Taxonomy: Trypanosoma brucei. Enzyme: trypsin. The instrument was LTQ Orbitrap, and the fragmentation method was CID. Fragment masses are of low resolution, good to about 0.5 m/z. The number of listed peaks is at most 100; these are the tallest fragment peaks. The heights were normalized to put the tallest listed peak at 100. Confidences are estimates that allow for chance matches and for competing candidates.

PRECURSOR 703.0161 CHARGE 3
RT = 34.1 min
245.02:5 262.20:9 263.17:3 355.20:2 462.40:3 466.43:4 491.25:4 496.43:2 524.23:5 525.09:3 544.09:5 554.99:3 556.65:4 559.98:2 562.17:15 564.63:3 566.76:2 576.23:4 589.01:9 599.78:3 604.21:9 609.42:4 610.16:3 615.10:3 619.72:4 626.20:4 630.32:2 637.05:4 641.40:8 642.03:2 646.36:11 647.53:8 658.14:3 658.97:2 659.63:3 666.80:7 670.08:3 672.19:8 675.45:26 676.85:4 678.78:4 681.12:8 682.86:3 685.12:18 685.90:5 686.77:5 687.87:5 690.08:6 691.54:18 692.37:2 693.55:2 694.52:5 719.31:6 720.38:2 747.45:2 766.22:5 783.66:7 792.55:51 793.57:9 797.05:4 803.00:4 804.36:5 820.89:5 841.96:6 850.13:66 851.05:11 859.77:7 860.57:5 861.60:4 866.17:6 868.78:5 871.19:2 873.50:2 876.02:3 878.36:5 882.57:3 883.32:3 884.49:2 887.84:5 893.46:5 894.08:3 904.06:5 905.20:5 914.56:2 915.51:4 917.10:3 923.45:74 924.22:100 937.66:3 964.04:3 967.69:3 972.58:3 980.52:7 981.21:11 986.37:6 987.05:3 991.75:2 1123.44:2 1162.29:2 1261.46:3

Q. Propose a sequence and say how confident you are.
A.
- FNFDFSGGIHPGQEVTVQK (near certain)

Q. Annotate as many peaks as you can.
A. b2+ 262.20, b4+ 524.23, y10++ or b10++ 562.17, y13++ 675.45, y15++ 792.55, y16++ 850.13, y17++ 923.45, b18++ 981.21

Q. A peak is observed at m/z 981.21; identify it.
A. The peak at m/z 981.21 comes from b18++, that is, the first 18 residues (FNFDFSGGIHPGQEVTVQ), charge 2+.

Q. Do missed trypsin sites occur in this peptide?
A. None.

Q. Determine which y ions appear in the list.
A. y13, y15, y16 and y17.

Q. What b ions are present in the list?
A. b2, b4 and b18.